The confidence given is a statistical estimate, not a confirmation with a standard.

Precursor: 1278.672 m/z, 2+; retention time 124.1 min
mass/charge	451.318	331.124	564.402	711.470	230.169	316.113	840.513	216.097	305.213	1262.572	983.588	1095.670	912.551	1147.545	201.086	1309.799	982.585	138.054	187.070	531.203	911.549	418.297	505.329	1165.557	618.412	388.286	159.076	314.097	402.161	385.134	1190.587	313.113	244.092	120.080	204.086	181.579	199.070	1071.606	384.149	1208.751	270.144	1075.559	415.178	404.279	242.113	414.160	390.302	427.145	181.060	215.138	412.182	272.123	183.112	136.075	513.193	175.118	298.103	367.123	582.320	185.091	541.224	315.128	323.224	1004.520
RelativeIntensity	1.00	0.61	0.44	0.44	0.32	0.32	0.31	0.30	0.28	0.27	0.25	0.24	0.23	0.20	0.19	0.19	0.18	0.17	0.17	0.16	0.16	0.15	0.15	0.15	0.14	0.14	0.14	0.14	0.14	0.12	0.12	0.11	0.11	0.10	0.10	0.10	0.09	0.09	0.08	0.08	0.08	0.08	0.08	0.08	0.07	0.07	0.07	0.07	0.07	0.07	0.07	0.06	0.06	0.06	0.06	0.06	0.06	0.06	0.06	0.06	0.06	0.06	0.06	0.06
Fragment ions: 120.080 Imm-F, 159.076 int GT, 187.070 int DA, 199.070 b2-NH3, 201.086 int AE, 215.138 int TL, 216.097 b2, 244.092 int QD, 272.123 int VGD, 298.103 int DAE-H2O, 305.213 tag ion, 313.113 b3-H2O, 314.097 b3-NH3, 315.128 int QDA, 316.113 int DAE, 331.124 b3, 384.149 b4-H2O, 385.134 b4-NH3, 402.161 b4, 415.178 int DAEV, 451.318 y1, 513.193 b5-H2O, 531.203 b5, 564.402 y2, 711.470 y3, 840.513 y4, 911.549 y5, 982.585 y6, 1095.670 y7, 1208.751 y8, 1309.799 y9
What it could be:
* SQDAEVGDGTTSVTLLAAEFLK(tmtpro): almost certain
Modified residues: a TMTpro tag on K22
Elemental formula: C105[13C]7H183N25[15N]2O40
Theoretical neutral mass: 2555.3291 Da
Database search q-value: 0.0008
Neutral mass: 2555.329 Da
Order not shown by the fragments: S1-Q2, V6-V13

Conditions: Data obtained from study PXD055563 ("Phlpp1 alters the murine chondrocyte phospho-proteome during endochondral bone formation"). organism=Mus musculus. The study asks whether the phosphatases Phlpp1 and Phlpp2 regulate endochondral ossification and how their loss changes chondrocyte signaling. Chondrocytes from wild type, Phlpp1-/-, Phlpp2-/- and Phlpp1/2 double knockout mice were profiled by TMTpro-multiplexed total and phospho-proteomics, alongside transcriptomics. Experimental condition: material: chondrocytes; extract: total protein (unenriched); fraction: 11. The enzyme used for digestion was trypsin. Acquisition was done on Orbitrap Fusion Lumos.